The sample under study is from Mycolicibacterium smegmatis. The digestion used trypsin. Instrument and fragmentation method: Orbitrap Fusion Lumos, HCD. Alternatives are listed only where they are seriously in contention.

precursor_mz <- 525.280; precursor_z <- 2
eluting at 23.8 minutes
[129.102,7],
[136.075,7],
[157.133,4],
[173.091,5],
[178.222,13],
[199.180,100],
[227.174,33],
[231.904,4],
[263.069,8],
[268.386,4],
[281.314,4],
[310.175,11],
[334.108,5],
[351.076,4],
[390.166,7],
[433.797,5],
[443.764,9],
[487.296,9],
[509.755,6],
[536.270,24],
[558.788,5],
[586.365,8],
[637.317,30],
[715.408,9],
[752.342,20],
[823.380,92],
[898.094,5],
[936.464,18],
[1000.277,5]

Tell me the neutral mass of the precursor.
The value is 1048.545 Da, the product of (m/z − 1.00728) and 2.

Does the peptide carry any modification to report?
Modifications to report: none.

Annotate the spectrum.
310.175 y2; 536.270 y4; 637.317 y5; 752.342 y6; 823.380 y7; 936.464 y8; 227.174 b2; 129.102 y1-18; 199.180 a2; 390.166 int(PEY); 136.075 imm. Y

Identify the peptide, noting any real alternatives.
ILADTPEYK, 0.99
Probably mixed in: M(ox)DAEVAALGR [z=2] - 263.069 b2; 334.108 b3; 487.296 y5; 586.365 y6; 715.408 y7